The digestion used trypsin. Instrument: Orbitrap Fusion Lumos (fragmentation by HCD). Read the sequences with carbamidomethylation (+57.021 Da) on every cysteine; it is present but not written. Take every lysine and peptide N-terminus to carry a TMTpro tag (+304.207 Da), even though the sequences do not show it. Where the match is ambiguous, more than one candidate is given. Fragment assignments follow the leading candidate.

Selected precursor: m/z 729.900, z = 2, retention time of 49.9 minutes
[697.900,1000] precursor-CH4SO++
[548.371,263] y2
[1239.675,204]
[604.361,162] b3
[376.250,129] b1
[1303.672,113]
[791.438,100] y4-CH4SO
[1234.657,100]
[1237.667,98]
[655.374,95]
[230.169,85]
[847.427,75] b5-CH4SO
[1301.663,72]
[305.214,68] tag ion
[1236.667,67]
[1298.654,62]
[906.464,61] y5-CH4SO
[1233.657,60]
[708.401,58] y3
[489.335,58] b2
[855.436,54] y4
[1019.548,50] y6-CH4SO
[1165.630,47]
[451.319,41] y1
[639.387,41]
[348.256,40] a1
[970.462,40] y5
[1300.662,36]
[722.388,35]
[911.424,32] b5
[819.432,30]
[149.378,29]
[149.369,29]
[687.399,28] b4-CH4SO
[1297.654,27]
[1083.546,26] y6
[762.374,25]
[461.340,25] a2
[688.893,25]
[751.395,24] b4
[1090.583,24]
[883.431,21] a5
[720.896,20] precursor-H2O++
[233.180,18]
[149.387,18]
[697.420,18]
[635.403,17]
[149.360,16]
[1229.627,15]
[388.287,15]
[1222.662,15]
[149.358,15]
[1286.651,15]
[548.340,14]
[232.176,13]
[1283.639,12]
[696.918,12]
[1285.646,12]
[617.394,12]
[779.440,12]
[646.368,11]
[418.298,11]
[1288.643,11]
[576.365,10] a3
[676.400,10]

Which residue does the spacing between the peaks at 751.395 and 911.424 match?
It works out to 160.029, which fits cysteine (C) with carbamidomethylation (residue mass 160.031).

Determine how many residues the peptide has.
Its length is 7 residues.

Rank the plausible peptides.
1. AIDM[+15.9949]CPK - 0.99